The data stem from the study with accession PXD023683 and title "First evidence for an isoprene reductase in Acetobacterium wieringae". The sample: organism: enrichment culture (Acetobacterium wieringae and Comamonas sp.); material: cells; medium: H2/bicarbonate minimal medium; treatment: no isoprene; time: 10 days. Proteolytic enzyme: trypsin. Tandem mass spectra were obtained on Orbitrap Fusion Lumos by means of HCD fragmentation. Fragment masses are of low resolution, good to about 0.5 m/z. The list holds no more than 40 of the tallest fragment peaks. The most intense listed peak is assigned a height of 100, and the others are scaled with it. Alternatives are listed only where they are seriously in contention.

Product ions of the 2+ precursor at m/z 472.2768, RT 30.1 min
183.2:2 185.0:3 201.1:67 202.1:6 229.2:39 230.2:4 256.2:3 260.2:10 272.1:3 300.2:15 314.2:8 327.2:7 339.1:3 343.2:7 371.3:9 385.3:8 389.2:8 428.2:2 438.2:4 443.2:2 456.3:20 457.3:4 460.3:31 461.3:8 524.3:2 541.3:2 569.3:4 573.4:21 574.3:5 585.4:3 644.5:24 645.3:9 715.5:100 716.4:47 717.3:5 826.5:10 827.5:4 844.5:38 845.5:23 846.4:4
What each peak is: 260.2 y2, 389.2 y3, 460.3 y4, 573.4 y5, 644.5 y6, 715.5 y7, 844.5 y8, 229.2 b2, 300.2 b3, 443.2 y4-NH3, 826.5 y8-H2O, 201.1 a2, 272.1 a3, 343.2 a4, 456.3 a5, 371.3 b4 or y3-H2O, 461.3 y4 iso1, 574.3 y5 iso1, 645.3 y6 iso1, 716.4 y7 iso1, 845.5 y8 iso1
Ranking: {"VEAAIAELK": 0.99}
Theoretical neutral mass: 942.5386 Da
Error: +0.5 ppm
Explained intensity: 86%
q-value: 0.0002
Stretches of unproven order: L8-K9